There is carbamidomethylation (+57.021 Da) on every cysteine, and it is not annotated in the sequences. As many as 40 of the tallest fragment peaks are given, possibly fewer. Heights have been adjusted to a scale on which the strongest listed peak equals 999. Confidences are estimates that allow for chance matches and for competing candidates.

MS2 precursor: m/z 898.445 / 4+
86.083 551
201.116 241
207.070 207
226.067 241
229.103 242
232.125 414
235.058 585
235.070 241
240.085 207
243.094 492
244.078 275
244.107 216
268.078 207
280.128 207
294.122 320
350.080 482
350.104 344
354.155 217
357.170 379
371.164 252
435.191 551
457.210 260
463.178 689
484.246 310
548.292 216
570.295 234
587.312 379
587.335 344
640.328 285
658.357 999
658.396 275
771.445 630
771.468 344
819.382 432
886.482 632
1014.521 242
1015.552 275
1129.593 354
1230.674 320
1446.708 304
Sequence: M(+15.99)SDLLQDVNQQLDQTANTLESTDQDIANQIRG
Reliability: 90%
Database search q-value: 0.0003 | Protein: Protein YukE (yukE, C0SP85) | Residues: 66-97 | Taxon: Bacillus subtilis | Precursor neutral mass: 3589.751 Da
Fragment assignments:
235.07  b2+
350.10  b3+
371.16  int NQQ
435.19  a4+
463.18  b4+
570.30  y5-NH3+
587.34  y5+
640.33  b6-CH4SO+
658.36  y6+
771.45  y7+
886.48  y8+
1014.52  y9+
1446.71  y13+

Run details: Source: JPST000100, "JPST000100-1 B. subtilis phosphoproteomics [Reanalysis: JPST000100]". Sample source (organism): Bacillus subtilis. The sample: extract: phosphopeptide enrichment. The enzyme used for digestion was trypsin. Mass spectrometer: TripleTOF 5600.